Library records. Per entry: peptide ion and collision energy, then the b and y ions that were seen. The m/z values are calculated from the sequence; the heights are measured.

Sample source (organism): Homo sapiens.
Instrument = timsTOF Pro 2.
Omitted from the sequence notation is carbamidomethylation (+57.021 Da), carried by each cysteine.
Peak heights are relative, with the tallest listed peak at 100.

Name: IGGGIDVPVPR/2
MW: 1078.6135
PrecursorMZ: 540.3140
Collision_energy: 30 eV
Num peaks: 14
272.172 71 y2
285.156 64 b4
371.240 56 y3
468.293 94 y4
513.267 42 b6
567.361 88 y5
612.335 66 b7
682.388 65 y6
709.388 100 b8
795.472 56 y7
808.456 38 b9
852.494 13 y8
909.515 37 y9
966.537 68 y10

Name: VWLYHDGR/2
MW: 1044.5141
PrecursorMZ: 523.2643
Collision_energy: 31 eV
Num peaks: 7
232.140 32 y2
286.155 68 b2
399.239 20 b3
484.226 100 y4
647.290 31 y5
760.374 39 y6
814.388 49 b6

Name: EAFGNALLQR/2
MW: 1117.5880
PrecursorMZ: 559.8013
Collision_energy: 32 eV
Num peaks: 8
303.178 37 y2
416.262 33 y3
529.346 100 y4
590.257 27 b6
600.383 38 y5
714.426 56 y6
771.447 64 y7
918.516 34 y8

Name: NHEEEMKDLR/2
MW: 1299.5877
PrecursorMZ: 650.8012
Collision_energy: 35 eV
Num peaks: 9
252.109 71 b2
288.203 63 y2
381.152 93 b3
403.230 78 y3
510.194 42 b4
662.365 100 y5
920.451 39 y7
1013.399 43 b8
1049.493 78 y8

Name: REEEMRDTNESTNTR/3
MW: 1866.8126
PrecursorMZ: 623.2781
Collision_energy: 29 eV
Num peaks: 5
473.706 100 b7^2
544.236 67 b4
578.289 55 y5
662.799 86 y11^2
707.332 60 y6